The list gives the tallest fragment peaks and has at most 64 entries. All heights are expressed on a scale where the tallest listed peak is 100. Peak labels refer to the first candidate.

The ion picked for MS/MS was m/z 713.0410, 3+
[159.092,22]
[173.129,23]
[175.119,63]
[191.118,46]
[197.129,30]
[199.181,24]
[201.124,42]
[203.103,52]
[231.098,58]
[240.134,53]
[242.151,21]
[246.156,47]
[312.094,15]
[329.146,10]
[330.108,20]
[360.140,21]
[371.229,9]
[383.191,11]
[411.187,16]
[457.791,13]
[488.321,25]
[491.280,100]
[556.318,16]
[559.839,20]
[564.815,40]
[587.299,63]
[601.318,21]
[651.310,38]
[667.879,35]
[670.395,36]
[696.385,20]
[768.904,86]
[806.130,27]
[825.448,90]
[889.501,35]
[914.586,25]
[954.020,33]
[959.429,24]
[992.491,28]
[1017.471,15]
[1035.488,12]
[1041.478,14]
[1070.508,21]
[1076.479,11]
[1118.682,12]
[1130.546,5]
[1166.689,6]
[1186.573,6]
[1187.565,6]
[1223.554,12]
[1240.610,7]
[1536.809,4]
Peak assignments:
825.448 → y15^2+
768.904 → y14^2+
175.119 → y1
231.098 → b2
203.103 → a2
201.124 → int(IS)
667.879 → y12^2+
889.501 → y16^2+
954.020 → y17^2+
914.586 → y8
488.321 → y4
173.129 → int(IS-28)
601.318 → b5
360.140 → b3
559.839 → y10^2+
457.791 → y8^2+
1223.554 → b11
1118.682 → y10
1076.479 → b10
371.229 → int(EKI)
1536.809 → y14
Best hit: TEEKISDSEGFKANLSLLR [99%]
Modified residues: none
Elemental formula: C92H153N25O33
Error: -2.4 ppm
Intensity explained: 46%
Cleavages seen: 10 of 18
Protein match: Splicing factor, proline- and glutamine-rich (Sfpq, Q8VIJ6)
Measured neutral mass: 2136.101 Da

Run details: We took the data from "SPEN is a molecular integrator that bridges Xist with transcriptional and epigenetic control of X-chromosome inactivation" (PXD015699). Sampled organism(s): Mus musculus. Sample details: material: nuclear extract; extract: GFP-trap immunoprecipitate. Enzyme used for proteolysis: trypsin. Fragment spectra were generated by HCD and measured on Q Exactive HF-X.